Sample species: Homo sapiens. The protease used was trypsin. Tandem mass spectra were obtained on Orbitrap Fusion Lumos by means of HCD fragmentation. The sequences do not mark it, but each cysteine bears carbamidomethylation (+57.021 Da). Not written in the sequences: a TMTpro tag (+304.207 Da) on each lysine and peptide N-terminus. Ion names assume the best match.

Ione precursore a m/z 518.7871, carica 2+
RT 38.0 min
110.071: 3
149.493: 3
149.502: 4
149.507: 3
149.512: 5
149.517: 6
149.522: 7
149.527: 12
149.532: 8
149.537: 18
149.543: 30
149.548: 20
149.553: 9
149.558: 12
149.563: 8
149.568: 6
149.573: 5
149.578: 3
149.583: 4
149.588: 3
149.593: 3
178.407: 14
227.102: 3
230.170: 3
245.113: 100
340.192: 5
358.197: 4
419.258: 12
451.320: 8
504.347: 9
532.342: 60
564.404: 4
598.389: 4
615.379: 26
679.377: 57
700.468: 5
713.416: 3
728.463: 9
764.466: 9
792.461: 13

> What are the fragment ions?
mz,ion
245.113,y2 +PE
358.197,y3 +L
419.258,b2 +GG
532.342,b3 +I
679.377,b4 +M(ox)
792.461,b5 +L
227.102,y2-H2O
615.379,b4-CH4SO
728.463,b5-CH4SO
504.347,a3
764.466,a5

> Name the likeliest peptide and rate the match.
GGIM(ox)LPE - good, 95%

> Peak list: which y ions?
y2 and y3.

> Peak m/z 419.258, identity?
The ion observed at m/z 419.258 is b2. It represents the first 2 residues (GG), charge 1+.

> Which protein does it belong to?
10 kDa heat shock protein, mitochondrial (HSPE1, P61604), residues 29 to 35.